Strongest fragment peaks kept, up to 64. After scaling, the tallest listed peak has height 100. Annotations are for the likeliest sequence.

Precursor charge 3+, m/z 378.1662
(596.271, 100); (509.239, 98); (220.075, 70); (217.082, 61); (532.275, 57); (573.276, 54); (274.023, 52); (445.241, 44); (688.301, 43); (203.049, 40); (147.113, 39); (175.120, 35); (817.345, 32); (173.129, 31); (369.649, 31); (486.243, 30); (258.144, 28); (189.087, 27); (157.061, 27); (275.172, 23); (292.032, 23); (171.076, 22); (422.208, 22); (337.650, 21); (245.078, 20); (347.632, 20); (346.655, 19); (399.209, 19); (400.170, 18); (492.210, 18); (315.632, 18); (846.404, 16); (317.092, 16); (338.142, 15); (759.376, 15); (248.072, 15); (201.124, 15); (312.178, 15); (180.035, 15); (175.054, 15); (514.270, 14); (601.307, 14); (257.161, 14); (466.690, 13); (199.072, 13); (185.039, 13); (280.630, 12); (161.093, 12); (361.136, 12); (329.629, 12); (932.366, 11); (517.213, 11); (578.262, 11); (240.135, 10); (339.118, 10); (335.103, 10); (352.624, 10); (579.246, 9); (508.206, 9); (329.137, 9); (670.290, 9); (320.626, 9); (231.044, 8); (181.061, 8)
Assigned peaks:
175.12: y1
312.18: y2
399.21: y3
486.24: y4
573.28: y5
688.30: y6
817.35: y7
932.37: y8
466.69: y8++
517.21: y9++
201.12: b2
670.29: y6-H2O
400.17: y7-H2O++
508.21: y9-H2O++
173.13: a2
Top candidate: VTDEDSSSHR - firm
Chemical formula: C43H69N15O21; Monoisotopic mass: 1131.4792 Da; Share of listed intensity explained: 22%; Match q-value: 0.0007; Source protein: Corticosteroid-binding globulin (Serpina6, Q06770); Location: 23-32; Measured neutral mass: 1131.477 Da; Termini: one end was not made by the enzyme

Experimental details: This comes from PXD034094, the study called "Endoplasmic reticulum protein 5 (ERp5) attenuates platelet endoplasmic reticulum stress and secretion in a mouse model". Biological source: Mus musculus. Sample conditions: genotype: wild type; material: platelet releasate; treatment: thrombin 0.5 U/ml; time: 5 min; sex: male. The digesting enzyme was trypsin. Fragmentation: HCD; instrument: Q Exactive HF.